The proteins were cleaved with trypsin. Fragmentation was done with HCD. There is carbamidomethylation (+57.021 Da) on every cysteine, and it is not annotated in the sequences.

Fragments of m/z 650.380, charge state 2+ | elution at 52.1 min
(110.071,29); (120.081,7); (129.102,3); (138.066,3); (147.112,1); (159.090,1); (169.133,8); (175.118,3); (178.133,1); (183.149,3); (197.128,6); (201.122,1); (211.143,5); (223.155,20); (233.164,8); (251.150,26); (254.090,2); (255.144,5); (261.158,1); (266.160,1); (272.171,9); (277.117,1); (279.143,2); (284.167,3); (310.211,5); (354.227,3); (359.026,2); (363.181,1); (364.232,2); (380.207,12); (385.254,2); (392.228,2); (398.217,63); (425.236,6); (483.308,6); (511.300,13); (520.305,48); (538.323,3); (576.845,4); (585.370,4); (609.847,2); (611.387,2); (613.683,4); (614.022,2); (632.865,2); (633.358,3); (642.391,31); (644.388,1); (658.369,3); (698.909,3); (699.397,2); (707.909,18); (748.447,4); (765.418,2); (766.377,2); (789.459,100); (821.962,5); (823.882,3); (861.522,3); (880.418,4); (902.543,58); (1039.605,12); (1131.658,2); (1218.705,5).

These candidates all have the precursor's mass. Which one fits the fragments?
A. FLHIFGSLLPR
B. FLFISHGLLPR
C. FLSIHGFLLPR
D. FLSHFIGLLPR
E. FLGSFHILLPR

A
The b and y ion matches total 14 for A, 7 for B, 7 for C, 7 for D and 7 for E.

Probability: 0.99
Peak labels:
110.071: immonium H
120.081: immonium F
175.118: y1
183.149: int(LP-CO)
201.122: int(SL)
211.143: int(LP)
223.155: int(LH-CO)
233.164: a2
251.150: int(LH)
255.144: y2-NH3
261.158: b2
272.171: y2
364.232: int(LHI)
380.207: b3-H2O
385.254: y3
398.217: b3
483.308: a4
511.300: b4
520.305: y9²⁺
576.845: y10²⁺
585.370: y5
642.391: y6
658.369: b5
789.459: y7
902.543: y8
1039.605: y9